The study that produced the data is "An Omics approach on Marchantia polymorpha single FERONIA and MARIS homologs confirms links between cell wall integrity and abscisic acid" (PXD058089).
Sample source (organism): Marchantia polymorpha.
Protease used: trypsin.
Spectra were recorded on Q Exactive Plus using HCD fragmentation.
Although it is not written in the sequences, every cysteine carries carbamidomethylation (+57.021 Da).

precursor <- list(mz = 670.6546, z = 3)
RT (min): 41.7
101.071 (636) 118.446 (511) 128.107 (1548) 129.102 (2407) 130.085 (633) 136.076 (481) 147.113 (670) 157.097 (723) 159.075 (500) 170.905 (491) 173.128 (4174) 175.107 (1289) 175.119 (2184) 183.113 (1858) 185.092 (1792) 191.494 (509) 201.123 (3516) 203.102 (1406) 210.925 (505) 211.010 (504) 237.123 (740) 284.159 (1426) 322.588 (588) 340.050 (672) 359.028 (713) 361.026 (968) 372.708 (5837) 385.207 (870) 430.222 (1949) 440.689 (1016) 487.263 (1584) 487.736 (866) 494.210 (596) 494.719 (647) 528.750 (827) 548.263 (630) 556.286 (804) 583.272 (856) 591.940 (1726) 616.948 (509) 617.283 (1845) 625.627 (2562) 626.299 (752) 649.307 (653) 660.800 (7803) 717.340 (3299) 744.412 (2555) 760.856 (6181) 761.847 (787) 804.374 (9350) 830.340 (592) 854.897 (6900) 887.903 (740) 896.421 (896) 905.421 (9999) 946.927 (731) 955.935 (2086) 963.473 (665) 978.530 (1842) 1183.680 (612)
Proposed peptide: VTTTSSISCVDDTRPGSAR - 0.99
PTMs: only the fixed ones
Elemental formula: C79H136N26O33S
Calculated mass: 2008.9484 Da
Mass error: -3.2 ppm
Intensity explained: 70%
Cleavages seen: 12 of 18
Residues whose order the peaks leave open: V1-T2, C9-V10, T13-R14, P15-A18
Peak labels: 159.08 is int(SA) | 173.13 is a2 | 175.11 is int(TT-CO) | 175.12 is y1 | 183.11 is b2-H2O | 185.09 is int(TT-H2O) | 201.12 is b2 | 203.10 is int(TT) | 284.16 is b3-H2O | 372.71 is y7++ | 385.21 is b4-H2O | 430.22 is y8++ | 487.26 is y5 | 487.74 is y9++ | 617.28 is y11++ | 660.80 is y12++ | 717.34 is y13++ | 744.41 is y7 | 760.86 is y14++ | 804.37 is y15++ | 854.90 is y16++ | 896.42 is y17-H2O++ | 905.42 is y17++